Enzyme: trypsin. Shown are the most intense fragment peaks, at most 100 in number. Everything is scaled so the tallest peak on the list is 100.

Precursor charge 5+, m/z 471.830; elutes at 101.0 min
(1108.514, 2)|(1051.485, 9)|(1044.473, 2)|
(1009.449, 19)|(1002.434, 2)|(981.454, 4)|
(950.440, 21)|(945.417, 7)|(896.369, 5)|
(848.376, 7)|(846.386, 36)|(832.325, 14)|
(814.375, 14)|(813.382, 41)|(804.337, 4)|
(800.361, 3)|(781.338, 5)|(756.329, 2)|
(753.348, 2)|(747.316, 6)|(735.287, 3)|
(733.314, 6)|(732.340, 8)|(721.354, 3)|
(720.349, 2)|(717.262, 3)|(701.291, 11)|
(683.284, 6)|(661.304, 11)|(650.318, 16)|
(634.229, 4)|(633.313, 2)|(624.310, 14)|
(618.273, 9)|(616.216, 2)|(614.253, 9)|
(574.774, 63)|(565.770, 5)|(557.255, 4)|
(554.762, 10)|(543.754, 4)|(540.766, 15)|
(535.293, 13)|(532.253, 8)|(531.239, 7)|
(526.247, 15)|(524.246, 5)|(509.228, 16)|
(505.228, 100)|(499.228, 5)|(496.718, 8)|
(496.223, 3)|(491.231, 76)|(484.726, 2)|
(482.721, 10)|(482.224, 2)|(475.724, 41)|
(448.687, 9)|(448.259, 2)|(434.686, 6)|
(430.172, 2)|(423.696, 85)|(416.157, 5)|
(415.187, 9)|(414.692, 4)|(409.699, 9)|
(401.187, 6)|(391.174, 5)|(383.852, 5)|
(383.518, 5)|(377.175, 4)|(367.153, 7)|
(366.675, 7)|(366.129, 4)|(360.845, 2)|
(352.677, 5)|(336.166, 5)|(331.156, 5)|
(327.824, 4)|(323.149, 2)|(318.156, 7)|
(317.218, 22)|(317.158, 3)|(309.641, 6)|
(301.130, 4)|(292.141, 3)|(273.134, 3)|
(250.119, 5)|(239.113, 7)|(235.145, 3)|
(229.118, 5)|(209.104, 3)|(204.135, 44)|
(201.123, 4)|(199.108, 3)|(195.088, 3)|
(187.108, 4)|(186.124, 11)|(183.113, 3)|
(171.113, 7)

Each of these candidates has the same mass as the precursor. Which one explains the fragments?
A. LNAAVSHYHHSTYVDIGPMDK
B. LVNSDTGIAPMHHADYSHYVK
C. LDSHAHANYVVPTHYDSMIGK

The answer is C. Number of matched b and y ions: 1 for A, 0 for B and 25 for C.

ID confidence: almost certain
Peak labels:
ion	m/z
b9(2+)	505.228
b8(2+)	423.696
y10(2+)	574.774
y2	204.135
y7	813.382
y8(2+)	475.724
b8	846.386
y3	317.218
y8	950.440
b9	1009.449
y6	650.318
y9(2+)	526.247
y11(2+)	624.310
y5	535.293
int PTHYDS	701.291
b6	661.304
y2-18	186.124
b10(2+)	554.762
b8-17(2+)	415.187
int PTHYD	614.253
y9	1051.485
b7	732.340
b9-17(2+)	496.718
int PTH-18	318.156
int TH	239.113
b7(2+)	366.675
int IG	171.113
y10(3+) M+1	383.852
int PTH	336.166
int PTHY	499.228
y10(3+)	383.518
b2	229.118
b6(2+)	331.156
y10-18(2+)	565.770
int HYD	416.157
b5	524.246
a2	201.123
b8-18(2+)	414.692
int HY	301.130
a9	981.454
y2-17	187.108
int YDS	366.129
b9-18(2+)	496.223
int HA	209.104
int PT	199.108
int HY-28	273.134
y4	448.259
a6	633.313
b10	1108.514
int HAN	323.149